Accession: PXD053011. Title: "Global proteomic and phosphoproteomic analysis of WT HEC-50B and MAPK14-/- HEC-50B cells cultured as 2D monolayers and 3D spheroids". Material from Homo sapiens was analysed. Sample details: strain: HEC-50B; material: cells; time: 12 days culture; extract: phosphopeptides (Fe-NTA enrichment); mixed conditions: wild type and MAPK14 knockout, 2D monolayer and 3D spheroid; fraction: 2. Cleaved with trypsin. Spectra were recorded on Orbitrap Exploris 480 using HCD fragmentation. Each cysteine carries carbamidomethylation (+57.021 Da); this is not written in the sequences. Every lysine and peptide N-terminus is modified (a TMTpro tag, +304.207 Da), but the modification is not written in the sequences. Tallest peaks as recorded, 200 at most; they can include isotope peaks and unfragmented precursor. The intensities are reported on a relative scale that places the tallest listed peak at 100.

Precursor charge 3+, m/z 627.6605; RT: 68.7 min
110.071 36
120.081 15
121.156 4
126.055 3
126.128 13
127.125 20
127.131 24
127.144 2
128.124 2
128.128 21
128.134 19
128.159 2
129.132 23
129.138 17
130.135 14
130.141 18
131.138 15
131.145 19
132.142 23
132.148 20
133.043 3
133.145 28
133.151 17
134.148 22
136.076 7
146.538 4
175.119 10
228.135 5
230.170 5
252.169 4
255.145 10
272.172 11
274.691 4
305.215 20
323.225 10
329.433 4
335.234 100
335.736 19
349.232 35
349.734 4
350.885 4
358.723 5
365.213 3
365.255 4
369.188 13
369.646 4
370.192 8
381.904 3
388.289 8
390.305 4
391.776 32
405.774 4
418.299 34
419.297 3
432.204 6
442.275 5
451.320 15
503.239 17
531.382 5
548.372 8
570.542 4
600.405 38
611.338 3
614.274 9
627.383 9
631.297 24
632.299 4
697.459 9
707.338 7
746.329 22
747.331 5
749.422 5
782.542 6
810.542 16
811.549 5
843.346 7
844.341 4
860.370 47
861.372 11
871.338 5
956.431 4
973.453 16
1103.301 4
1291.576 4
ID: LIS[Phospho]PLLNDQACPR [secure, 99%]
Mods: phosphorylation on S3; Molecular formula: C72[13C]7H135N20[15N]2O26PS; Calculated monoisotopic mass: 1879.9552 Da; Mass error: +2.4 ppm; Intensity explained: 61%; Backbone bonds with an ion: 10 of 12; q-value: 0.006; Source protein: FERM, ARHGEF and pleckstrin domain-containing protein 1 (FARP1, Q9Y4F1); Residues: 512-524; Organism: Homo sapiens; Specificity: one end was not made by the enzyme; Order not shown by the fragments: S3-L5
Matched peaks:
* 126.128 = tag reporter
* 127.125 = tag reporter
* 127.131 = tag reporter
* 128.124 = tag reporter
* 128.128 = tag reporter
* 128.134 = tag reporter
* 129.132 = tag reporter
* 129.138 = tag reporter
* 130.135 = tag reporter
* 130.141 = tag reporter
* 131.138 = tag reporter
* 131.145 = tag reporter
* 132.142 = tag reporter
* 132.148 = tag reporter
* 133.043 = Imm-C(cam)
* 133.145 = tag reporter
* 133.151 = tag reporter
* 134.148 = tag reporter
* 175.119 = y1
* 228.135 = internal-LN
* 255.145 = y2-NH3
* 272.172 = y2
* 305.215 = intact tag
* 390.305 = a1
* 418.299 = b1
* 432.204 = y3
* 503.239 = y4
* 531.382 = b2
* 600.405 = b3-H3PO4
* 614.274 = y5-NH3
* 631.297 = y5
* 632.299 = y5 isotope
* 697.459 = b4-H3PO4
* 746.329 = y6
* 747.331 = y6 isotope
* 810.542 = b5-H3PO4
* 811.549 = b5-H3PO4 isotope
* 843.346 = y7-NH3
* 860.370 = y7
* 861.372 = y7 isotope
* 956.431 = y8-NH3
* 973.453 = y8